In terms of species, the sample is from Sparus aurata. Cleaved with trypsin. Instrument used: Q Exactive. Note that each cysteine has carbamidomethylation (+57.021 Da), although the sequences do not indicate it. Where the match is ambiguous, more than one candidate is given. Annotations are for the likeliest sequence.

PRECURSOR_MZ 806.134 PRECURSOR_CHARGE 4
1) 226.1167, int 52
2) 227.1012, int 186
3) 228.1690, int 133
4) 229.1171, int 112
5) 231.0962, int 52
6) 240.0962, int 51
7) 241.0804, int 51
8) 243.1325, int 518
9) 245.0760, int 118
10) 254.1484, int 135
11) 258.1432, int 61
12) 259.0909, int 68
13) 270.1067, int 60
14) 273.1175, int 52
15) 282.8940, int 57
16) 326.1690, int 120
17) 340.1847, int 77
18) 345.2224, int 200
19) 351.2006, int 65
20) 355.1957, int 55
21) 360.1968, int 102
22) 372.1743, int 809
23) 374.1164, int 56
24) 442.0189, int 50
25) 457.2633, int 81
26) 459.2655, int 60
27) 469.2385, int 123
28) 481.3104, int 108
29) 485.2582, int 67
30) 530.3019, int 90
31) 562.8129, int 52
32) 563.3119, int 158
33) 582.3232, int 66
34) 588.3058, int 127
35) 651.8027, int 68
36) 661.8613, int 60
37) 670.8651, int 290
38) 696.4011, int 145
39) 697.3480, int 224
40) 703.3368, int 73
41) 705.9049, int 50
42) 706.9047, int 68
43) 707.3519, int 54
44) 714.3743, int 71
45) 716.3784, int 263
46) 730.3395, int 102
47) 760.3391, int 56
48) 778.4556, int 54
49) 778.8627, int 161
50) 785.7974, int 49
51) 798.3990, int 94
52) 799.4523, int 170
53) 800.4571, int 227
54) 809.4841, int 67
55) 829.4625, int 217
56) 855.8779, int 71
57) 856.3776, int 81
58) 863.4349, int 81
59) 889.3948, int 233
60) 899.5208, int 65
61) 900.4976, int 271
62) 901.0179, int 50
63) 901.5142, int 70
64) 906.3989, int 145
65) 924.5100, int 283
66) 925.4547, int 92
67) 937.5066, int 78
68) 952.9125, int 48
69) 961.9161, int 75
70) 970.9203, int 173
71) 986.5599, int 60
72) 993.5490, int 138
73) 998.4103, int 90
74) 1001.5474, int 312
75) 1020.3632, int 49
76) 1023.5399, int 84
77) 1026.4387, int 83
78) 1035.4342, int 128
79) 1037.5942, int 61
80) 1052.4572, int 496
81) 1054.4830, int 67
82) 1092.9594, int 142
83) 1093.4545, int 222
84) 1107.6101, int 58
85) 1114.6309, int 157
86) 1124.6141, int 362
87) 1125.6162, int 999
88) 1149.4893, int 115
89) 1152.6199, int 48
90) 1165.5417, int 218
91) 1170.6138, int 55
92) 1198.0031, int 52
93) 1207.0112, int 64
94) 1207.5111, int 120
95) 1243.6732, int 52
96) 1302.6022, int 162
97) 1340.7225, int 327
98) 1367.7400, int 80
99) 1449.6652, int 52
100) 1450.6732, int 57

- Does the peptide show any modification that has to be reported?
  No, none.

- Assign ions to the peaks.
  228.1690  b2
254.1484  int(VPG)
258.1432  int(GVT)
345.2224  y3
355.1957  int(PGVT)
374.1164  int(DEE)
469.2385  int(PGVTN)
481.3104  b5
582.3232  int(PGVTNI)
588.3058  y5
651.8027  y11 2+
696.4011  b7
697.3480  b13-NH3 2+
703.3368  y6
809.4841  b8
855.8779  y14 2+
856.3776  y14 2+ isotope
889.3948  y8
906.3989  y15 2+
924.5100  b9
961.9161  y16-H2O 2+
970.9203  y16 2+
1026.4387  y17-H2O 2+
1035.4342  y17 2+
1037.5942  b10
1052.4572  y9
1092.9594  y18 2+
1093.4545  y18 2+ isotope
1149.4893  y19 2+
1152.6199  b11
1165.5417  y10
1198.0031  y20-H2O 2+
1207.0112  y20 2+
1207.5111  y20 2+ isotope
1302.6022  y11
1449.6652  y12
1450.6732  y12 isotope

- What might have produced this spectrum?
  KVPGVTNIDLDEETCTFHIYGEDQDAVR, probability 0.99
Probable co-eluting peptide: SANPELTAIWAVGQR [z=2] - b3 273.1175, y3 360.1968, y4 459.2655, y5 530.3019, y6 716.3784, y7 829.4625, y8 900.4976, y9 1001.5474, y10 1114.6309, y11 1243.6732, y12 1340.7225